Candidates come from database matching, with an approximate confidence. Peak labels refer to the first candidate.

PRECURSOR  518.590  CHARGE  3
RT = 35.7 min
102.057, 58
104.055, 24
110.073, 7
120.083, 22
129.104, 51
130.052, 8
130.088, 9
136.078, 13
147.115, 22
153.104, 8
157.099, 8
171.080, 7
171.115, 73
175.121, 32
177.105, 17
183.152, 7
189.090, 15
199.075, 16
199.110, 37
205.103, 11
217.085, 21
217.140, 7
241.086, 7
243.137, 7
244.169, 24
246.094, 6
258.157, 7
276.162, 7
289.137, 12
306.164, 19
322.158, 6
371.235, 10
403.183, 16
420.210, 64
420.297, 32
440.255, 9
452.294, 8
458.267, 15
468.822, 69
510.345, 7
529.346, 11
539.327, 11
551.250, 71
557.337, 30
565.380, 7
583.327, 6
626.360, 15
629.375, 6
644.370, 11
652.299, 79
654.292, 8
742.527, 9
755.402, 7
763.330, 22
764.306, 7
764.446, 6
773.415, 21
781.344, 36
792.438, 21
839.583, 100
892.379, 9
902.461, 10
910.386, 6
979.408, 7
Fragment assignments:
102.057,imm E
104.055,imm M
175.121,y1
189.090,int. ES-CO
199.075,int. ES-H2O
217.085,int. ES
243.137,int. IE
246.094,int. MN
289.137,y2-NH3
306.164,y2
371.235,b3
403.183,y3-NH3
420.210,y3
440.255,b4-H2O
458.267,b4
539.327,b5-H2O
551.250,y4
557.337,b5
626.360,b6-H2O
644.370,b6
652.299,y5
755.402,b7-H2O
763.330,y6-H2O
773.415,b7
781.344,y6
892.379,y7-H2O
902.461,b8
910.386,y7
979.408,y8-H2O
Candidate sequences:
1. KIESVSEETMNMR, 0.99
Modified residues: none | Calculated monoisotopic mass: 1552.7225 Da | Bond coverage: 10 of 12 | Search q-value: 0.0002 | From protein: Uncharacterized protein (CKN69_09880, A0A7Z8CYY5) | Protein positions: 19-31

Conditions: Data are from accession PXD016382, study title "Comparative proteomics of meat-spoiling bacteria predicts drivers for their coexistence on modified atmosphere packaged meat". The sample: material: bacterial cells; medium: meat simulation medium; time: exponential growth phase. Proteins were proteolysed with trypsin. Instrument: Q Exactive HF-X, HCD.